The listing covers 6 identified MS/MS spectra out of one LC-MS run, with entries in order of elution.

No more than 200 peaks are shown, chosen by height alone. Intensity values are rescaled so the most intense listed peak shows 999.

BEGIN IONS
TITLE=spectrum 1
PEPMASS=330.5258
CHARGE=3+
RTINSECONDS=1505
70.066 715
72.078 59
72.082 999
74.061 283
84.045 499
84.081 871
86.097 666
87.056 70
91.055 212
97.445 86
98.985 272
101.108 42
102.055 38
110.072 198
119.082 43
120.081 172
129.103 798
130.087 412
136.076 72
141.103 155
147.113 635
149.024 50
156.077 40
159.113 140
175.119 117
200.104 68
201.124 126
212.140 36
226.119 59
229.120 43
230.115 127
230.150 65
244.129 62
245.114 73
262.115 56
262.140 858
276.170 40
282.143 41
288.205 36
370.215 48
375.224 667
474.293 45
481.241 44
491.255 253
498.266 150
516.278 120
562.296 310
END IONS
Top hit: TKAQSVIDK (confidence 99%)
Theoretical neutral mass: 988.5553 Da
Explained intensity: 69%
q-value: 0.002
Order taken from the database: T1-K2, A3-S5
Peak identities: immonium V = 72.082, y1²⁺ = 74.061, immonium Q-NH3 = 84.045, immonium K-NH3 = 84.081, immonium L/I = 86.097, immonium K = 101.108, y1-H2O = 129.103, y1-NH3 = 130.087, y1 = 147.113, AQ internal = 200.104, ID-CO internal = 201.124, b2-H2O = 212.140, ID internal = 229.120, b2 = 230.150, y2-H2O = 244.129, y2-NH3 = 245.114, y2 = 262.140, y3 = 375.224, y4 = 474.293, b5-H2O = 498.266, b5 = 516.278

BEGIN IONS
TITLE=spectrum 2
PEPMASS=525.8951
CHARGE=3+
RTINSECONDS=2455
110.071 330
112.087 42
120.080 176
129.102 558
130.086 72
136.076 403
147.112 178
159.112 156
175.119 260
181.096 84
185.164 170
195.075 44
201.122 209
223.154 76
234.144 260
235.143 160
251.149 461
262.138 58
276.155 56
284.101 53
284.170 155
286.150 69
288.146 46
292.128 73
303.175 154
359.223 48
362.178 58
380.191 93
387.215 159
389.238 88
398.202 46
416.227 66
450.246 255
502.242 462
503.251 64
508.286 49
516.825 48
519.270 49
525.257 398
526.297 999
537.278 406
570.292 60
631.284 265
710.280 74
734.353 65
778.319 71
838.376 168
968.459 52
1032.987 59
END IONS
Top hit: RMVDEM[Oxidation]NM[Oxidation]SFQR (confidence 99%)
Theoretical neutral mass: 1574.6640 Da
Explained intensity: 31%
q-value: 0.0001
Order taken from the database: N7-M8
Peak identities: immonium R-NH3 = 112.087, immonium F = 120.080, y1 = 175.119, y2-NH3 = 286.150, b2 = 288.146, y2 = 303.175, a3 = 359.223, b3 = 387.215, y3 = 450.246, b4 = 502.242, y4-H2O = 519.270, y4 = 537.278, b5 = 631.284, y11²⁺ = 710.280, y6-CH4SO = 734.353, b6 = 778.319

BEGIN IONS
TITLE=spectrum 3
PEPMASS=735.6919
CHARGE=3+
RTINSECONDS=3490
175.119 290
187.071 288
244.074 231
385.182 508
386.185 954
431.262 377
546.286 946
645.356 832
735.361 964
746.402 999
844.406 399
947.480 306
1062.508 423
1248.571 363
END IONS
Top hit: GKTEGVQSGIGEDSNTVDGNIK (confidence 90%)
Theoretical neutral mass: 2204.0557 Da
Explained intensity: 58%
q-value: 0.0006
Source protein: Uncharacterized protein (PBANKA_0519300, A0A509AJ29)
Order taken from the database: G1-I10, G11-E12, S14-N15, G19-K22
Peak identities: EG internal = 187.071, y4 = 431.262, y5 = 546.286, y6 = 645.356, y7 = 746.402, y9 = 947.480, y10 = 1062.508, y12 = 1248.571

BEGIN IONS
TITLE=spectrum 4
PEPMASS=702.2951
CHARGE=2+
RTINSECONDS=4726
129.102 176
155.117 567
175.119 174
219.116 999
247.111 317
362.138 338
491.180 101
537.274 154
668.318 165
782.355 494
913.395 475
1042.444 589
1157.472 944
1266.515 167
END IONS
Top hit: M[Oxidation]VDEMNMSFQR (confidence 90%)
Theoretical neutral mass: 1402.5679 Da
Explained intensity: 84%
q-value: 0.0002
Order taken from the database: M1-V2, S8-Q10
Peak identities: y1 = 175.119, a2 = 219.116, b2 = 247.111, b3 = 362.138, b4 = 491.180, y4 = 537.274, y5 = 668.318, y6 = 782.355, y7 = 913.395, y8 = 1042.444, y9 = 1157.472

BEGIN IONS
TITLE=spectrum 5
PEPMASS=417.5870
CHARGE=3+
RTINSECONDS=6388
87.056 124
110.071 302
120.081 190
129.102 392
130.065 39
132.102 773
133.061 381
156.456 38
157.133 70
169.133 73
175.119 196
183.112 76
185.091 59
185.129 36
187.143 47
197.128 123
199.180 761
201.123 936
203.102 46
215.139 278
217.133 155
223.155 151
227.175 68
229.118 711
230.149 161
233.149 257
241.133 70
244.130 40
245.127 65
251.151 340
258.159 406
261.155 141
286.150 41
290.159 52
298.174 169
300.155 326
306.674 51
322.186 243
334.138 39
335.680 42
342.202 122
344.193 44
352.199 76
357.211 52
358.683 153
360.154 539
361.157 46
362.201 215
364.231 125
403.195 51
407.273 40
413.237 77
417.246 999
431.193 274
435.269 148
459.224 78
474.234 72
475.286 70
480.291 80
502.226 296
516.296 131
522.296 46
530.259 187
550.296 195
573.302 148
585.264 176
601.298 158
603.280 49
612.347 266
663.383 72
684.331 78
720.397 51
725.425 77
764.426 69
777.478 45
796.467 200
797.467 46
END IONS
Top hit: LLDLAIHITKN (confidence 99%)
Theoretical neutral mass: 1249.7394 Da
Explained intensity: 28%
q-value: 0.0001
Source protein: Glyceraldehyde-3-phosphate dehydrogenase (PBANKA_1326400, A0A509AQ04)
Order taken from the database: none
Peak identities: immonium N = 87.056, immonium H = 110.071, y1 = 133.061, a2 = 199.180, b2 = 227.175, y2-NH3 = 244.130, y2 = 261.155, DLA internal = 300.155, y5²⁺ = 306.674, AIH internal = 322.186, b3 = 342.202, y3-H2O = 344.193, HIT internal = 352.199, y3 = 362.201, IHI internal = 364.231, LDLA internal = 413.237, LAIH internal = 435.269, y4 = 475.286, HITK internal = 480.291, y5 = 612.347, y6 = 725.425, y7 = 796.467, y7 M+1 = 797.467

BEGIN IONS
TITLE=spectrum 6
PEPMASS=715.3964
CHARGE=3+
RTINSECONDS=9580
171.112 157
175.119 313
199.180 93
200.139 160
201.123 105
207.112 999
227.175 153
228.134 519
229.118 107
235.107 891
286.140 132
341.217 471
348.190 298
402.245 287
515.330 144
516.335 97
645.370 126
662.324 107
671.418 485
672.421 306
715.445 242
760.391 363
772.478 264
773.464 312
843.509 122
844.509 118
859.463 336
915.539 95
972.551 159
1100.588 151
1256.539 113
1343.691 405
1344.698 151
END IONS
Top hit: SFLLNLINEQLVDDINKR (confidence 99%)
Theoretical neutral mass: 2143.1637 Da
Explained intensity: 67%
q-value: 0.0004
Source protein: GTP-binding protein, putative (PBANKA_1326000, A0A509APQ5)
Order taken from the database: S1-F2, L4-I7, D14-K17
Peak identities: y1 = 175.119, LL-CO internal = 199.180, LN-CO internal = 200.139, DI-CO internal = 201.123, a2 = 207.112, LL internal = 227.175, LN internal = 228.134, DI internal = 229.118, b2 = 235.107, LLN internal = 341.217, b3 = 348.190, y5 = 645.370, y6 = 760.391, y7 = 859.463, b8 = 915.539, y8 = 972.551, y9 = 1100.588, y11 = 1343.691, y11 M+1 = 1344.698

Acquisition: The protease used was trypsin. Measured on Q Exactive Plus.